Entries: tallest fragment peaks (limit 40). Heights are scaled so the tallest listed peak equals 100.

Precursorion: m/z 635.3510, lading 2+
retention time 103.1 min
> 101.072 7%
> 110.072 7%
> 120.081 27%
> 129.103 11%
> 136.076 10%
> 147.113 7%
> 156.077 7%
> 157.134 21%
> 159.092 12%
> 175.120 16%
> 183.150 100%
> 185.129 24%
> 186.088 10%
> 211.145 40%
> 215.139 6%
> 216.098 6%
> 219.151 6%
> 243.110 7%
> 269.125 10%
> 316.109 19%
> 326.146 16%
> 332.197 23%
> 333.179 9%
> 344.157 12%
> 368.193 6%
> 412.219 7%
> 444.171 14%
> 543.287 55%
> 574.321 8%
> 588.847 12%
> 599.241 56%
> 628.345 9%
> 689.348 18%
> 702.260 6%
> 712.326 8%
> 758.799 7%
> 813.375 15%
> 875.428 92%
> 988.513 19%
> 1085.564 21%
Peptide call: LAPIWDQLGEK
Posterior probability: 99%
Alternative assignments: none
Calculated mass: 1268.6765 Da | Error: +8.6 ppm | Backbone bonds with an ion: 7 of 10 | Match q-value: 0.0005 | Peptide ends: one end was not made by the enzyme
What each peak is: 101.072 = immonium Q, 129.103 = y1-H2O, 147.113 = y1, 157.134 = a2, 159.092 = immonium W, 185.129 = b2, 333.179 = y3, 543.287 = y9++, 574.321 = y5, 689.348 = y6, 875.428 = y7, 988.513 = y8, 1085.564 = y9

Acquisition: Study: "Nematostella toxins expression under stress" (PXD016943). Material from Nematostella vectensis was analysed. The peptides come from proteins digested with trypsin. The instrument in this experiment was Q Exactive; ions were fragmented by HCD.